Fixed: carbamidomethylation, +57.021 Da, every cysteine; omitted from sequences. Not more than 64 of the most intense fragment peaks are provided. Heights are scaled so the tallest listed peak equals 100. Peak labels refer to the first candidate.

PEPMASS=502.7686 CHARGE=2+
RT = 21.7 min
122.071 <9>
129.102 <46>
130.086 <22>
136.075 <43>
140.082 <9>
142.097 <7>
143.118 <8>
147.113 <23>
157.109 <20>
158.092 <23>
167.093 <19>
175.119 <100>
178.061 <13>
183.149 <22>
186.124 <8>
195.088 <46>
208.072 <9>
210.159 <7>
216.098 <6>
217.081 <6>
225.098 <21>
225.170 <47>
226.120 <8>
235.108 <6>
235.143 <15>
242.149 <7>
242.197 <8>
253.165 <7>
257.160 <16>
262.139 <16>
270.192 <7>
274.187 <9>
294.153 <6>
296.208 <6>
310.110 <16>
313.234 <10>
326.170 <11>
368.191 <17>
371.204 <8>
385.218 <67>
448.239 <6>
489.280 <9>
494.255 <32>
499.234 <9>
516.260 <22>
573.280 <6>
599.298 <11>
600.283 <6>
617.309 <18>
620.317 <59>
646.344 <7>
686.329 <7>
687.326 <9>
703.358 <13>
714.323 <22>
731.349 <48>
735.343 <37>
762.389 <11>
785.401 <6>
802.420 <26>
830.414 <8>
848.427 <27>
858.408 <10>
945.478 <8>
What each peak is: 157.109 [y1-18]; 158.092 [y1-17]; 175.119 [y1]; 216.098 [int TN]; 242.197 [a2]; 253.165 [b2-17]; 257.160 [y2-17]; 270.192 [b2]; 274.187 [y2]; 368.191 [b3-17]; 371.204 [y3-17]; 385.218 [b3]; 489.280 [y4]; 494.255 [parent-17(2+)]; 499.234 [b4-17]; 516.260 [b4]; 599.298 [b5-18]; 600.283 [b5-17]; 617.309 [b5]; 620.317 [y5]; 703.358 [a6]; 714.323 [b6-17]; 731.349 [b6]; 735.343 [y6]; 802.420 [a7]; 830.414 [b7]; 848.427 [y7]
Peptide: RIDMTNVR, very strong
Mods: none
Monoisotopic mass: 1003.5233 Da
Cleavages seen: 7 of 7
From protein: Glucose-6-phosphate 1-dehydrogenase (zwf, B4EVU4)
Protein positions: 273-280
Species: Proteus mirabilis
Observed mass: 1003.523 Da

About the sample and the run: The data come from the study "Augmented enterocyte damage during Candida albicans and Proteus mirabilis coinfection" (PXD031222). The study's record names Candida albicans and Proteus mirabilis HI4320. Conditions of this sample: strain: HI4320; medium: KBM cell culture medium; treatment: none (unconditioned medium); time: 5 h. Proteins were subjected to digestion with trypsin. MS used: Q Exactive HF.